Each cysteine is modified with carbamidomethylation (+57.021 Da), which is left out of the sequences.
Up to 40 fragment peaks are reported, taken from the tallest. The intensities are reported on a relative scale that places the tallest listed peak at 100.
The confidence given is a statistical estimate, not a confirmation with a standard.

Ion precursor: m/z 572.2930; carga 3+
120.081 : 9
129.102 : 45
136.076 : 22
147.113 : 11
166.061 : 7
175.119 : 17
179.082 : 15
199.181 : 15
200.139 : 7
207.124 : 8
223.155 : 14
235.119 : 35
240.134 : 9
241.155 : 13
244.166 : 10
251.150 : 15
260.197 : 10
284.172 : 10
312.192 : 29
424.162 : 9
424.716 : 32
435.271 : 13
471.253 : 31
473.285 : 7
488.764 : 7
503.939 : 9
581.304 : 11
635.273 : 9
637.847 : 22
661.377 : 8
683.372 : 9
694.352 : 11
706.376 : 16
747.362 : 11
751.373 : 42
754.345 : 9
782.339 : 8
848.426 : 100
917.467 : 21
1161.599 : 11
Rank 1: [Carbamyl]-YPHLGQKPGGSDFLR
Reliability: 0.99
Modified residues: carbamylation on the N-terminus
Formula: C77H115N23O22
Explained intensity: 63%
Cleavages seen: 9 of 14
Measured neutral mass: 1713.857 Da
Stretches of unproven order: Y1-P2, G5-Q6, G10-D12, F13-L14
Labelled peaks: 175.119 y1, 435.271 y3, 694.352 y6, 751.373 y7, 848.426 y8, 424.716 y8(2+), 488.764 y9(2+), 1161.599 y11, 581.304 y11(2+), 637.847 y12(2+), 706.376 y13(2+), 471.253 y13(3+), 179.082 a1, 207.124 int PH-28, 223.155 int HL-28, 235.119 int PH, 251.150 int HL, 661.377 int PHLGQK, 120.081 imm F, 136.076 imm Y

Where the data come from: The sample analysed here came from Homo sapiens. Experimental condition: clinical group: histologically normal; time: fetal; material: ovary; extract: basic reversed-phase peptide fractionation; method: basic reversed-phase fractionation, LTQ Orbitrap Elite; fraction: 24. The peptides result from digestion with trypsin. The peptide ions were fragmented by HCD.